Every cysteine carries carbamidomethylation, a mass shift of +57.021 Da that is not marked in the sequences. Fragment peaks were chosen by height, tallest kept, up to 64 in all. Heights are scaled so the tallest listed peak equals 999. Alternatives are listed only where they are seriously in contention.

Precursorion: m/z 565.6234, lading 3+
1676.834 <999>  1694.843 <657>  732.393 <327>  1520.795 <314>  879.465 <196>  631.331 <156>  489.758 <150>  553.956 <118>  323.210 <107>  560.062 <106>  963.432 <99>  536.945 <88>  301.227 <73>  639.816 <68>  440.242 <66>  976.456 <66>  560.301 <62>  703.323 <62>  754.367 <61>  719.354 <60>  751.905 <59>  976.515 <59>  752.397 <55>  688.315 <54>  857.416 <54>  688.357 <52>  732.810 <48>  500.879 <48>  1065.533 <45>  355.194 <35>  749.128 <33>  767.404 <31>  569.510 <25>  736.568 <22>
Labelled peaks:
  631.331 y6
  732.393 y7 +T
  879.465 y8 +F
  976.515 y9 +P
  1520.795 y14
  719.354 b7
  751.905 y14-18(2+)
  752.397 y14-17(2+)
Peptide: SSSEKISPFTNVAAEK
Posterior probability: 90%
Modifications: none | Error: -2.3 ppm | Intensity explained: 28% | Bond coverage: 5 of 15 | Precursor neutral mass: 1693.848 Da

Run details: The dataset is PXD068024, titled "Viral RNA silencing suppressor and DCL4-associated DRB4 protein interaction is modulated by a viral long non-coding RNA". Organism(s): Nicotiana benthamiana. The enzyme used for digestion was trypsin.